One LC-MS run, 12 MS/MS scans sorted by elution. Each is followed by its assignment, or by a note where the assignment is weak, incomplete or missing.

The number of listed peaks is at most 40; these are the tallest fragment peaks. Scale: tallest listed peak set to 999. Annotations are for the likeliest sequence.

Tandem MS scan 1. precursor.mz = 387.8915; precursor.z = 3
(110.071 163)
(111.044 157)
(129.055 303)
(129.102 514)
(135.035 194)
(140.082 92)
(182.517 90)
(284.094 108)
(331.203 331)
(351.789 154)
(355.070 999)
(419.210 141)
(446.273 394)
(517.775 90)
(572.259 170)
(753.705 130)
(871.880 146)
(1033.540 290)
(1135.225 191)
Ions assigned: none
Best match: none found

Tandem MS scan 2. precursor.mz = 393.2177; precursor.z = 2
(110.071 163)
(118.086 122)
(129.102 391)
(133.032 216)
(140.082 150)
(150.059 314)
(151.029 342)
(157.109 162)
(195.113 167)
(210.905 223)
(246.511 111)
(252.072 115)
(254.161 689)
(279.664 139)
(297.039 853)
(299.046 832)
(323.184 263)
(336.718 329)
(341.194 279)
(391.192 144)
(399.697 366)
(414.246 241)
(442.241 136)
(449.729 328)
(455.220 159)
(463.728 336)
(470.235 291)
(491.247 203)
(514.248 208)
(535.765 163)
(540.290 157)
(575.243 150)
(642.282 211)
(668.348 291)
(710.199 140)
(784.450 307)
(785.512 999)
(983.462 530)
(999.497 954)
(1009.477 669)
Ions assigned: 118.086 y1; 254.161 b2; 540.290 b6; 668.348 b8
Best match: RPTGGAGAV
Assignment confidence: low, 40%
Lower-ranked matches: RQSPAQV [very low, 10%]; none of these [low, 50%]
More than one peptide fits the precursor and some of the fragments.

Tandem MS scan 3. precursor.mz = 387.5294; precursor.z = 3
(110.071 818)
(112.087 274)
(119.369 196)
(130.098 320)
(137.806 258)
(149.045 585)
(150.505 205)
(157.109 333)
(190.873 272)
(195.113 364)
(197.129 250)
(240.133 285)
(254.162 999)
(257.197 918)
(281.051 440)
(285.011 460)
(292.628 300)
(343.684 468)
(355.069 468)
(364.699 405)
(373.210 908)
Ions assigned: none
Best match: no peptide assigned

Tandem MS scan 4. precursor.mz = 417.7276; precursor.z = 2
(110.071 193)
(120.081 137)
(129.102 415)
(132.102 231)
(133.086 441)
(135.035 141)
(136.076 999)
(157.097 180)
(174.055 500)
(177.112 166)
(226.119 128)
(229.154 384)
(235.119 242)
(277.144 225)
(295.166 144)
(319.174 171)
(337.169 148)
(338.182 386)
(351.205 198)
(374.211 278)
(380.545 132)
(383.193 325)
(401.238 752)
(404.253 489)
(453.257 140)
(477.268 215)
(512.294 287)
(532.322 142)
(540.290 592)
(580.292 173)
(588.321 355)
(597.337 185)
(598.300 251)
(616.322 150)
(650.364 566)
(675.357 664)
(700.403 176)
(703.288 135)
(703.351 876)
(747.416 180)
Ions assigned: 132.102 y1; 136.076 immonium Y; 157.097 a2; 295.166 y2; 374.211 y7++; 453.257 internal-PARGA; 512.294 a6; 540.290 b6; 616.322 internal-PARGAY; 650.364 y6; 675.357 a7; 703.351 b7; 747.416 y7
Best match: SPARGAYL
Assignment confidence: medium, 70%
Lower-ranked matches: none of these [very low, 30%]

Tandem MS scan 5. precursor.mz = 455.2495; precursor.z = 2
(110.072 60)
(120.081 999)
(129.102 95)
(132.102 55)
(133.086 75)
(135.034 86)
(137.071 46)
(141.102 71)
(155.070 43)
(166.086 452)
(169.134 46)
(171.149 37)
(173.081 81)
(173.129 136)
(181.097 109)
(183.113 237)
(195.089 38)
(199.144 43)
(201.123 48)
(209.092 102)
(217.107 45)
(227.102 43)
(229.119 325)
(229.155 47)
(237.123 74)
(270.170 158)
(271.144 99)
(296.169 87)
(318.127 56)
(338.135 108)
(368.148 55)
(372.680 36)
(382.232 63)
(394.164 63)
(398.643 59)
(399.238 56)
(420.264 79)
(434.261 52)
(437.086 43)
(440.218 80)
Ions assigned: none
Best match: no peptide assigned

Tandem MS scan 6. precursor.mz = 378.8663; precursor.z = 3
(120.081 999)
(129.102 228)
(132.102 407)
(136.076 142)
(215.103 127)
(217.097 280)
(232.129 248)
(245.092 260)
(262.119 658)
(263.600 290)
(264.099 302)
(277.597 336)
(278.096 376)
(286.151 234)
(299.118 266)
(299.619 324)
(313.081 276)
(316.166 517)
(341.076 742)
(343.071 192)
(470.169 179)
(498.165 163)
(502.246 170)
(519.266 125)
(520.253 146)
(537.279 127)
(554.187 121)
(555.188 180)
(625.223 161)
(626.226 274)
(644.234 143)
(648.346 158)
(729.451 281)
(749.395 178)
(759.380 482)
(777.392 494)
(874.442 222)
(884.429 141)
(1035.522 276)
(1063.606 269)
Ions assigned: 120.081 immonium F; 132.102 y1; 286.151 b2; 316.166 b5-NH3++; 502.246 b8++; 520.253 b4; 648.346 b5; 749.395 a6; 759.380 b6-H2O; 777.392 b6; 874.442 b7
Best match: REFSKEPEL
Assignment confidence: fairly high, 90%

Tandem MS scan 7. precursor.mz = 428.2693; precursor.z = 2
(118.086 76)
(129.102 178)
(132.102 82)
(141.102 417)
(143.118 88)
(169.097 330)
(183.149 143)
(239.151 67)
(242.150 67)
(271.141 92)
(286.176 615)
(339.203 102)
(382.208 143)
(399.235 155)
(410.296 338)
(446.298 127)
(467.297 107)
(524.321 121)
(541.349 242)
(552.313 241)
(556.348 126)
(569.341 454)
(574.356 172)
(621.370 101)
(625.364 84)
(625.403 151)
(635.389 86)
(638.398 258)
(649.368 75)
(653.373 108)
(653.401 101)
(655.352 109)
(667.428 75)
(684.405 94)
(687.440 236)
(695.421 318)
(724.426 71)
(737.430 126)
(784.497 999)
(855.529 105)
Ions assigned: 132.102 y1; 141.102 a2; 169.097 b2; 339.203 internal-PLQ; 446.298 y4; 467.297 internal-PLQK; 556.348 y5-H2O; 574.356 y5; 625.364 b6; 653.401 internal-PLQKSV; 687.440 y6; 784.497 y7; 855.529 prec
Best match: APLQKSVL
Assignment confidence: fairly high, 90%
Lower-ranked matches: PALGKTGVL [very low, 5%]
More than one peptide fits the precursor and some of the fragments.
Probable second peptide in the scan: GLKNGVPAV, 2+, precursor 427.76. Ions: 118.086 y1; 286.176 y3; 569.341 b6; 684.405 y7; 737.430 b8

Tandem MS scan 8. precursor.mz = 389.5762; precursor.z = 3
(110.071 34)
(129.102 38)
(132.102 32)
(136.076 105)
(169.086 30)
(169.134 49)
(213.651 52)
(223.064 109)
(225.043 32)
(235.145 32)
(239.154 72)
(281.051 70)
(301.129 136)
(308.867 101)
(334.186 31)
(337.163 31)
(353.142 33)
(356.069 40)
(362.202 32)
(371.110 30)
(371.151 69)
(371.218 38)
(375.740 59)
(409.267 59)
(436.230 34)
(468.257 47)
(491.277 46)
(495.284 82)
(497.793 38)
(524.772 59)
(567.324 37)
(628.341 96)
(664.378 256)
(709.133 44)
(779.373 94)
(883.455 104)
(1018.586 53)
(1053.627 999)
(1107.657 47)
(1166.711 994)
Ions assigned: none
Best match: not identified

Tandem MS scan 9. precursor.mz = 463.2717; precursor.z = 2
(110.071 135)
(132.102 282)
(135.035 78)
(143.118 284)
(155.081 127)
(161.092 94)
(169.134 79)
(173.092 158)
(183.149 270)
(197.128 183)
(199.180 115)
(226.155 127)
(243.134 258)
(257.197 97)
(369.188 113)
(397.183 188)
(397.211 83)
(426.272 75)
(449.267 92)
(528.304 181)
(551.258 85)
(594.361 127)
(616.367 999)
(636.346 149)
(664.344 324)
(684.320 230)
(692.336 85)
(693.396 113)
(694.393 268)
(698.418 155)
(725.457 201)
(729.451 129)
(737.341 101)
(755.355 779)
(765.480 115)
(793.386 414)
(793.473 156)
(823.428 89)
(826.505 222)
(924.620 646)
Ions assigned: 132.102 y1; 143.118 a2; 397.211 b4; 693.396 b7
Best match: IGPEAPKTL
Assignment confidence: very low, 30%
Lower-ranked matches: none of these [medium, 70%]

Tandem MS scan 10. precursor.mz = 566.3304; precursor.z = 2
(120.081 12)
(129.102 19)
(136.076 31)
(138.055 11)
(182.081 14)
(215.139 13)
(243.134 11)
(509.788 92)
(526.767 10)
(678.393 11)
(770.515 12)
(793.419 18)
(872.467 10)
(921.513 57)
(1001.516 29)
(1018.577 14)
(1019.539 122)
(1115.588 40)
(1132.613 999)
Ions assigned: 136.076 immonium Y; 509.788 y8++; 678.393 y5; 793.419 y6; 921.513 y7
Best match: IPKDNRLYL
Assignment confidence: fairly high, 85%
Lower-ranked matches: none of these [very low, 15%]

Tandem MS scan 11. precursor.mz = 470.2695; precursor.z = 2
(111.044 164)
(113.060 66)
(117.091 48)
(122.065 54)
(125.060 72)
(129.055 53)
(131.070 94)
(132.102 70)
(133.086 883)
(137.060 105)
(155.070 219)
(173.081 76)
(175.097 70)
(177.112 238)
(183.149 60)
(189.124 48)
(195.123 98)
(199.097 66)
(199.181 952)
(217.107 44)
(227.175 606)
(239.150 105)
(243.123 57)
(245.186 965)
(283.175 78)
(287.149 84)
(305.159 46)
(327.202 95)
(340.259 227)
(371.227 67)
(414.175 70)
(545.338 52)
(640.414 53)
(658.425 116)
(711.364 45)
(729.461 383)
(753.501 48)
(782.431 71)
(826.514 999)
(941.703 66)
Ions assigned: none
Best match: unknown

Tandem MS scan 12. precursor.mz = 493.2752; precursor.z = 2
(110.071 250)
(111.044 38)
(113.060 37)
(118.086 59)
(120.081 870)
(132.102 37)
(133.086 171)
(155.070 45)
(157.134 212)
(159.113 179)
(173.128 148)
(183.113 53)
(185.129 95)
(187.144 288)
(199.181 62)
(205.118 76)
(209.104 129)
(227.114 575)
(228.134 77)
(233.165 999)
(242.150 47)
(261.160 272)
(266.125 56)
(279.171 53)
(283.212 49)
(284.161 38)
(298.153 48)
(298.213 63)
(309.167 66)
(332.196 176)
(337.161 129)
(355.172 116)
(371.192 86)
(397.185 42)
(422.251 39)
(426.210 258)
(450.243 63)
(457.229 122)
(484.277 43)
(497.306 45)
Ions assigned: none
Best match: unidentified

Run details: The sample derives from Homo sapiens. Conditions of this sample: material: primary tumor tissue (colon); clinical group: colorectal adenocarcinoma; extract: HLA class I peptides (W6/32 immunoprecipitation). The workflow contained no protease digestion step. Mass spectrometer: Orbitrap Ascend.